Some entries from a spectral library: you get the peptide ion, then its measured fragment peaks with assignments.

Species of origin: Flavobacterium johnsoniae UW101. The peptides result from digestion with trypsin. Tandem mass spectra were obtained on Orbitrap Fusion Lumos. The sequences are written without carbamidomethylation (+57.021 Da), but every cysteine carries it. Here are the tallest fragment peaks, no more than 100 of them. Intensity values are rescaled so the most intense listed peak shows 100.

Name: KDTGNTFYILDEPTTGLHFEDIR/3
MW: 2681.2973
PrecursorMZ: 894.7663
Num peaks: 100
171.11 5 internal GL
175.12 20 y1
181.10 3 internal PT-H2O
183.15 5
185.09 3
197.13 4
199.11 5 internal PT
201.12 3 internal LD-CO
208.11 3
209.09 3
211.14 6
213.09 4
222.12 3
226.12 5 b2-H2O
226.15 3
227.10 3 b2-NH3
229.12 6 internal LD
240.13 10
244.13 6 b2
244.16 12
245.08 6 internal DE
249.12 4 internal TF
249.16 6 internal YI-CO
251.15 3 internal LH
258.14 3
271.14 4
271.17 4 y2-NH3
277.15 5 internal YI
282.14 4
283.14 4 internal FY-CO
285.13 5 internal HF
288.20 100 y2
310.21 6
311.14 5 internal FY
325.19 4
339.17 2
342.20 5 internal ILD
354.17 3
355.20 6
363.17 3 internal NTF
367.23 3
372.19 7
374.17 2 b7-NH3 2+
403.23 5 y3
408.70 5 y6 2+
412.18 3 internal TFY
424.25 3
468.21 3
499.21 5 b5-NH3
501.27 4
516.24 4 b5
529.20 13 internal HFED
532.27 4 y4
544.28 3 y9 2+
551.35 3
582.25 3
607.32 3 internal PTTGLH
617.29 8 b6
618.25 3
642.28 4
643.33 5 y11 2+
679.34 17 y5
727.43 3
728.44 3
736.36 3 a7
746.34 3 b7-H2O
747.34 4
764.35 16 b7
816.40 24 y6
841.52 3
882.40 2
899.42 5 a8
909.41 4 b8-H2O
910.40 6 b8-NH3
927.42 19 b8
929.47 4 y7
980.44 3
986.50 20 y8
995.48 3
998.45 9
1012.49 3
1022.48 4 b9-H2O
1023.47 3 b9-NH3
1036.63 6
1040.50 15 b9
1087.55 14 y9
1109.48 5
1153.58 3 b10
1188.59 11 y10
1242.52 3
1248.72 4
1249.72 6
1267.63 3 y11-H2O
1268.62 9 b11
1285.65 37 y11
1355.60 3
1397.67 6
1414.69 8 y12
1529.71 7 y13
1642.79 5 y14
Reliability: confident, 99%

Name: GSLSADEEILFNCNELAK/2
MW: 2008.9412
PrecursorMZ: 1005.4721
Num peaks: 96
159.08 22
165.97 7
168.69 8
171.08 8
173.13 15
183.11 10
183.15 11
187.07 10
201.12 25 y2-NH3
215.14 8
216.10 13
218.15 35 y2
240.13 63 b3-H2O
240.35 8
243.13 14
244.09 25
245.08 34
247.14 16
250.08 12
254.15 17
256.09 10 internal SAD-H2O
258.14 18 b3
259.09 26
262.12 23
266.15 15
270.14 13
274.10 40 internal SAD
275.08 36
286.19 11
295.10 13
310.21 10
316.11 13 internal ADE
327.02 9
327.17 19 b4-H2O
331.23 32 y3
343.16 11
345.17 18 b4
351.17 10
353.18 18
354.16 15
357.17 20 internal NEL
368.11 10
369.17 12
374.12 48 internal DEE
375.20 11 internal LFN
378.14 9
380.19 13
385.13 22
387.19 12 internal LSAD
389.12 19 internal NCN
403.14 12 internal SADE
404.12 35 internal CNE
411.18 11
441.20 10
445.16 19 internal ADEE
460.27 18 y4
487.20 12 internal DEEI
495.22 12
498.22 9
501.14 15
513.22 14 b6-H2O
514.17 24
517.20 12 internal CNEL
518.16 44 internal NCNE
521.31 13
532.19 22
574.32 40 y5
631.25 11
645.28 12
648.20 15
665.23 30
702.29 15
733.30 14
734.35 51 y6
750.33 11
753.30 12
761.29 25
771.31 18 b8-H2O
778.31 28
831.36 19 y7-NH3
848.39 85 y7
962.45 12
978.42 14 y8-NH3
995.46 97 y8
1091.52 13 y9-NH3
1108.54 100 y9
1123.33 11
1143.56 11
1215.64 11
1221.62 26 y10
1222.62 36 y10 13C
1312.57 11
1350.66 18 y11
1351.67 25 y11 13C
1479.70 12 y12
1594.73 19 y13
Reliability: confident, 99%

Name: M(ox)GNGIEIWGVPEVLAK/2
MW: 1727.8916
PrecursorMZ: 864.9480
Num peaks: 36
147.11 13 y1
163.48 9
166.33 10
169.60 8
179.87 9
183.83 9
199.11 10 internal PE-CO
205.06 23 b2
218.15 18 y2
227.10 37 internal PE
232.41 9
286.64 9
297.15 10
302.08 10 b3-NH3
312.13 10 b4-CH4SO
319.11 18 b3
326.17 56 internal VPE
331.23 17 y3
336.37 9
376.13 31 b4
398.25 9
408.18 10
411.26 11
425.21 13 b5-CH4SO
430.30 31 y4
439.25 31 internal PEVL
444.19 30
460.22 10
472.18 10 b5-NH3
482.30 11
656.39 100 y6
812.48 24 y8
998.56 23 y9
1018.51 10
1240.69 16 y11
1375.92 11
Reliability: confident, 99%

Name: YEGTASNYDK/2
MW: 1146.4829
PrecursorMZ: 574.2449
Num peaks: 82
110.07 4
119.05 2
129.10 12 y1-H2O
130.09 2 y1-NH3
136.07 100 imm. Y
147.04 3
147.11 7 y1
159.08 2 internal GT
202.08 9
209.09 2
209.10 5
212.10 2
220.10 3
226.12 4
244.13 4 y2-H2O
247.11 3
249.12 1
262.14 9 y2
265.12 77 a2
270.11 2 internal EGT-H2O
273.12 2 internal ASN
275.21 1
278.11 1 internal NY
285.15 1
288.12 1 internal EGT
293.11 25 b2
295.14 1
313.15 1
341.14 1
350.13 4 b3
365.14 1 internal SNY
393.14 1
396.15 2
408.19 1
410.17 1
411.16 5
413.18 2
419.19 2 y8-H2O 2+
425.20 12 y3
428.17 1
431.19 1
433.17 1 b4-H2O
436.18 1 internal ASNY
480.17 2 internal SNYD
515.81 1
522.22 3 b5
524.21 1
539.24 9 y4
542.25 2
546.23 5
549.23 2
551.21 1
559.21 2
559.35 2
564.82 2
576.24 2
577.22 3
591.24 1 b6-H2O
594.25 2
608.26 1 y5-H2O
609.25 3 b6
626.27 19 y5
672.44 2
674.24 1
680.29 2 y6-NH3
691.26 2
692.25 1
697.31 19 y6
705.28 1 b7-H2O
709.28 2
798.36 8 y7
801.48 3
819.36 1
820.35 2
837.37 10 y8-H2O
855.38 82 y8
902.52 6
946.44 1
948.40 2
966.41 10 y9-H2O
984.42 19 y9
994.41 1
Reliability: confident, 99%